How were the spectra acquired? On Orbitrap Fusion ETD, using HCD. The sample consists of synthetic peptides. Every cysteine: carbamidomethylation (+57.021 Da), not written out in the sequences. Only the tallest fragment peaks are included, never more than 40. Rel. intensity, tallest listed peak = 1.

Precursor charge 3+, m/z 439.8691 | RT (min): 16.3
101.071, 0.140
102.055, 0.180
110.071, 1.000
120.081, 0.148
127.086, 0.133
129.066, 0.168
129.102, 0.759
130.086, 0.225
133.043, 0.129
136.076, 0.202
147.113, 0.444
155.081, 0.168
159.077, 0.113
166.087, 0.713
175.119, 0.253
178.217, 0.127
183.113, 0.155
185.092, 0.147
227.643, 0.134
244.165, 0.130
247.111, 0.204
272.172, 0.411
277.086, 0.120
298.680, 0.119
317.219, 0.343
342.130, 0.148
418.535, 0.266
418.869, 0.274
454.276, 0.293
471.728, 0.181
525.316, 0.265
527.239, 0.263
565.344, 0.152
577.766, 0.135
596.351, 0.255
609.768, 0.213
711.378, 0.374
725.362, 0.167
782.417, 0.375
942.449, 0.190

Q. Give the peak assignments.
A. {"immonium H": 110.071, "y1-H2O": 129.102, "y1": 147.113, "y8": 782.417, "y7": 711.378, "y3": 317.219, "y4": 454.276, "prec-CH4SO(3+) isotope": 418.869, "prec-CH4SO(3+)": 418.535, "y5": 525.316, "y10-H2O(2+)": 527.239, "y6": 596.351, "y1-NH3": 130.086, "y11(2+)": 609.768, "b2": 247.111, "y9": 942.449, "y9(2+)": 471.728, "immonium E": 102.055, "b2-CH4SO": 183.113, "y11-CH4SO(2+)": 577.766, "y4(2+)": 227.643, "immonium C(cam)": 133.043, "M(+15.99)E internal": 277.086, "y6(2+)": 298.680}

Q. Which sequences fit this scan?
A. VM(+15.99)ECADAAHGLK
Confidence: high, 99%
Lower-ranked matches: none

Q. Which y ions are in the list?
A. y1, y3, y4, y5, y6, y7, y8, y9 and y11.

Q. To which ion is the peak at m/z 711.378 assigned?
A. m/z 711.378 = y7; the last 7 residues (DAAHGLK), charge 1+.